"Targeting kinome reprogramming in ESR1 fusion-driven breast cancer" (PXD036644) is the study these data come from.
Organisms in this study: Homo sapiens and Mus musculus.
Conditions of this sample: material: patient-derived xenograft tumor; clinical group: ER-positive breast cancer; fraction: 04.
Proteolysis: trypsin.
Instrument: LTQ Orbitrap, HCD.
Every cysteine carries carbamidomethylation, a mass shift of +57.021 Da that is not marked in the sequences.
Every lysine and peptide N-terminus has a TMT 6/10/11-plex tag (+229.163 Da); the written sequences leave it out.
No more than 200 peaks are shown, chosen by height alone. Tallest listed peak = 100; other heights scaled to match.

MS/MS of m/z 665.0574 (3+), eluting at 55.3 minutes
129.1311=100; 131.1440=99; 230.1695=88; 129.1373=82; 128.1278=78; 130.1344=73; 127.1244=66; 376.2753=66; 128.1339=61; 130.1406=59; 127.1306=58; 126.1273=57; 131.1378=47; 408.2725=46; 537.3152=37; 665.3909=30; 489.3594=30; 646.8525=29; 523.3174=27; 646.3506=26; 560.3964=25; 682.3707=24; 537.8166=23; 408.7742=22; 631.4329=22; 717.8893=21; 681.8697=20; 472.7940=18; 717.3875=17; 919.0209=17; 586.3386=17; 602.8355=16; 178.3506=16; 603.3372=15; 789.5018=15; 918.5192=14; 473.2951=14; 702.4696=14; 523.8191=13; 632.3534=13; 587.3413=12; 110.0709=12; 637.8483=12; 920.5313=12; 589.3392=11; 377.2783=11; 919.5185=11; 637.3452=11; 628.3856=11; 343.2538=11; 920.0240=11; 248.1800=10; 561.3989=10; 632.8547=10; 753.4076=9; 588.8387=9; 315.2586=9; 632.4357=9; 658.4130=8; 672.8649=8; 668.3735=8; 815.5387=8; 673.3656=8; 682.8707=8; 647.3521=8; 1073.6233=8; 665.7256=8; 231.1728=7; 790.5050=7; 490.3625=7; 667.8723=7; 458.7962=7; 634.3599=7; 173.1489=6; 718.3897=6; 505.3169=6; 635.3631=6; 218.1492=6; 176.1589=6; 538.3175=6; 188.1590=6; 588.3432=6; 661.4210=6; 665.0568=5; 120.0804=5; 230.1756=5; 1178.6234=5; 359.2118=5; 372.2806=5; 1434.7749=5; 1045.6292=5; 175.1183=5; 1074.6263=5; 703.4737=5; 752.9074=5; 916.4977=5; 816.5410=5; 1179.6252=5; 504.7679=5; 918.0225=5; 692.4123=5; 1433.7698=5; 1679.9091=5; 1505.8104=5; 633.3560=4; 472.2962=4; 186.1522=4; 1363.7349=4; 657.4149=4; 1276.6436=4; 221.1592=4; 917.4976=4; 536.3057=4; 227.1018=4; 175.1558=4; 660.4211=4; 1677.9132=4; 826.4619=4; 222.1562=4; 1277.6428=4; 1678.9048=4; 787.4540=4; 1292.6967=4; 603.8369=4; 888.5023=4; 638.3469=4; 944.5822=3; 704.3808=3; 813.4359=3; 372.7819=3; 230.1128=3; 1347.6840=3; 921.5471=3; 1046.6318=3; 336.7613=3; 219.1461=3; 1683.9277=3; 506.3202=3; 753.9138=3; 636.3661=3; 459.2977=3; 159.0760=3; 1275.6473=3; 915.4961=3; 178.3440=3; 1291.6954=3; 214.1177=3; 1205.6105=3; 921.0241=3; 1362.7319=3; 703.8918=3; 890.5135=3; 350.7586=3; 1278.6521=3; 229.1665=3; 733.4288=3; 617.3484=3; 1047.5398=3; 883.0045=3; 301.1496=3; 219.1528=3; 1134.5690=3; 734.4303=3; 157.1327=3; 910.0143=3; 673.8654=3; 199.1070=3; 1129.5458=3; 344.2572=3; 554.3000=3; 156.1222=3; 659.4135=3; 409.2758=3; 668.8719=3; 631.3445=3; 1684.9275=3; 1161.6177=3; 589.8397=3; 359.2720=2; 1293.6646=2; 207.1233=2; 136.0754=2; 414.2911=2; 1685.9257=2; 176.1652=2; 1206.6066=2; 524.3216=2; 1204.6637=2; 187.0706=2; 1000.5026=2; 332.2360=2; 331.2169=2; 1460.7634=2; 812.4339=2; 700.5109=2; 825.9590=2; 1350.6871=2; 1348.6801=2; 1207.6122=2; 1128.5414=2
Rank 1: LKDEEMSAAAIK
Reliability: almost certain
Competing matches: none
PTMs: only the fixed ones; Molecular formula: C79[13C]12H156N17[15N]3O26S; Calculated mass: 1992.1534 Da; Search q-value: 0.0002; Precursor neutral mass: 1992.150 Da; Stretches of unproven order: none
Marked peaks: 129.13 tag reporter, 131.14 tag reporter, 230.17 tag ion, 129.14 tag reporter, 128.13 tag reporter, 130.13 tag reporter, 127.12 tag reporter, 376.28 y1, 128.13 tag reporter, 130.14 tag reporter, 127.13 tag reporter, 126.13 tag reporter, 131.14 tag reporter, 408.27 b3++, 537.32 b5++, 489.36 y2, 646.85 b7++ isotope, 646.35 b7++, 560.40 y3, 682.37 b8++ isotope, 537.82 b5++ isotope, 408.77 b3++ isotope, 631.43 y4, 717.89 b9++ isotope, 681.87 b8++, 472.79 b4++, 717.39 b9++, 602.84 b6++, 603.34 b6++ isotope, 789.50 y6, 473.30 internal KD, 702.47 y5, 637.85 b7-H2O++ isotope, 377.28 y1 isotope, 637.35 b7-H2O++, 343.25 b1, 561.40 y3 isotope, 315.26 a1, 632.44 y4 isotope, 672.86 b8-H2O++, 815.54 b3, 673.37 b8-H2O++ isotope, 682.87 b8++ 2nd isotope, 647.35 b7++ 2nd isotope, 1073.62 b5, 231.17 tag ion isotope, 790.51 y6 isotope, 490.36 y2 isotope, 718.39 b9++ 2nd isotope, 538.32 b5++ 2nd isotope, 665.06 prec+++, 1178.62 y9, 1434.77 b9 isotope, 1045.63 a5, 1074.63 b5 isotope, 703.47 y5 isotope, 752.91 b10++, 816.54 b3 isotope, 1179.63 y9 isotope, 1433.77 b9, 1363.73 b8 isotope, 1276.64 y10-H2O isotope, 826.46 y11++ isotope, 1277.64 y10-H2O 2nd isotope, 1292.70 b7 isotope, 603.84 b6++ 2nd isotope, 638.35 b7-H2O++ 2nd isotope, 944.58 b4, 230.11 internal SAA, 1046.63 a5 isotope, 159.08 internal SA, 1275.65 y10-H2O, 1291.70 b7, 214.12 internal AAA, 1362.73 b8, 350.76 b2++, 1278.65 y10-H2O 3rd isotope, 301.15 internal SAAA, 673.87 b8-H2O++ 2nd isotope, 344.26 b1 isotope, 409.28 b3++ 2nd isotope, 1293.66 y10, 1204.66 b6, 700.51 b2, 825.96 y11++